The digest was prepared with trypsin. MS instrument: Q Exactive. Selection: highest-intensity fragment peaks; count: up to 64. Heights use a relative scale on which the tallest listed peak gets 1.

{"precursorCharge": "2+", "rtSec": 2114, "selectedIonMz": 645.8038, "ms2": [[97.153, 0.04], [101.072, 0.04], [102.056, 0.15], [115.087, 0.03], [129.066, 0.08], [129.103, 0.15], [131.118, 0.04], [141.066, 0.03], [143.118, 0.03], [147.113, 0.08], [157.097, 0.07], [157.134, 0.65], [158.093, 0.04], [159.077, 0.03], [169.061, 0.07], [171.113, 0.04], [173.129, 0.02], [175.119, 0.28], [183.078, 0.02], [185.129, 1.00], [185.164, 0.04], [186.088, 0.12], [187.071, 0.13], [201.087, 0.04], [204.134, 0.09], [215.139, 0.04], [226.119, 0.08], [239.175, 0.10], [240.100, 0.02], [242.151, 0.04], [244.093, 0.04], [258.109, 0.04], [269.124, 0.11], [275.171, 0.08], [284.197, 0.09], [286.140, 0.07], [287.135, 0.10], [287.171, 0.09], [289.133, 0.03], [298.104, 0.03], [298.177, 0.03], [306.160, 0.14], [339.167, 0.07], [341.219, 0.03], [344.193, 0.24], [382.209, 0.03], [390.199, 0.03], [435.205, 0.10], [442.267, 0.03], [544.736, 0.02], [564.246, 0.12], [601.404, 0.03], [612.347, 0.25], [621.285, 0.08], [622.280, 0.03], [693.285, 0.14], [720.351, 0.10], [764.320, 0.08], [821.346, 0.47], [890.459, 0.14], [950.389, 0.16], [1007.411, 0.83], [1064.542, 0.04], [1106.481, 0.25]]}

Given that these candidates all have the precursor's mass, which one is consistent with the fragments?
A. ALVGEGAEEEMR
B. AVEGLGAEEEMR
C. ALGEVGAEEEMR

It is A, ALVGEGAEEEMR. Matching b and y ions: 13 for A, 8 for B and 10 for C.

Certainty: 0.99
Annotated peaks:
101.072,int. GA-CO
102.056,imm E
129.066,int. GA
129.103,int. VG-CO
157.097,int. VG
157.134,a2
158.093,y1-NH3
159.077,int. GE-CO
169.061,int. GE-H2O
175.119,y1
183.078,int. AE-H2O
185.129,b2
187.071,int. GE
201.087,int. AE
240.100,int. EGA-H2O
244.093,int. GEG
258.109,int. EGA
284.197,b3
286.140,int. VGE
289.133,y2-NH3
306.160,y2
341.219,b4
435.205,y3
544.736,y10-H2O++
564.246,y4
693.285,y5
764.320,y6
821.346,y7
950.389,y8
1007.411,y9
1106.481,y10